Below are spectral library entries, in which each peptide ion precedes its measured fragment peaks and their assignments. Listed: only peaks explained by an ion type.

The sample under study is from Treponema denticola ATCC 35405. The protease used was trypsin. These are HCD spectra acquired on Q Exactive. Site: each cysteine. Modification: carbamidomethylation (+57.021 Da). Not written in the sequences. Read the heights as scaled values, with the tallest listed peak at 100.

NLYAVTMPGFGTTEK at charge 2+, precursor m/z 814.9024
mz=120.081 int=31 (Imm-F)
mz=129.103 int=27 (y1-H2O+)
mz=130.087 int=10 (y1-NH3+)
mz=136.076 int=88 (Imm-Y)
mz=143.118 int=5 (internal-AV-CO)
mz=147.113 int=16 (y1+)
mz=155.082 int=8 (internal-PG)
mz=171.114 int=9 (internal-AV)
mz=173.129 int=8 (internal-VT-CO)
mz=183.113 int=27 (internal-VT-H2O)
mz=200.140 int=94 (a2+)
mz=201.124 int=27 (internal-VT)
mz=207.113 int=10 (internal-YA-CO)
mz=211.108 int=14 (b2-NH3+)
mz=228.135 int=51 (b2+)
mz=231.097 int=4 (internal-TE)
mz=235.107 int=19 (internal-YA)
mz=254.150 int=7 (internal-AVT-H2O)
mz=258.145 int=7 (y2-H2O+)
mz=272.160 int=7 (internal-AVT)
mz=277.154 int=5 (internal-LY)
mz=302.151 int=9 (internal-PGF)
mz=334.177 int=4 (internal-YAV)
mz=348.193 int=4 (internal-LYA)
mz=359.171 int=9 (internal-PGFG)
mz=373.188 int=9 (b3-H2O+)
mz=374.170 int=9 (b3-NH3+)
mz=377.205 int=10 (y3+)
mz=391.198 int=61 (b3+)
mz=460.222 int=8 (internal-PGFGT)
mz=462.237 int=13 (b4+)
mz=478.253 int=8 (y4+)
mz=517.267 int=4 (y5-H2O+)
mz=535.274 int=18 (y5+)
mz=682.342 int=11 (y6+)
mz=739.364 int=12 (y7+)
mz=818.405 int=18 (y8-H2O+)
mz=836.416 int=100 (y8+)
mz=967.455 int=15 (y9+)
mz=1068.505 int=17 (y10+)
mz=1167.572 int=7 (y11+)
mz=1238.607 int=7 (y12+)
mz=1401.681 int=4 (y13+)
Confidence: very high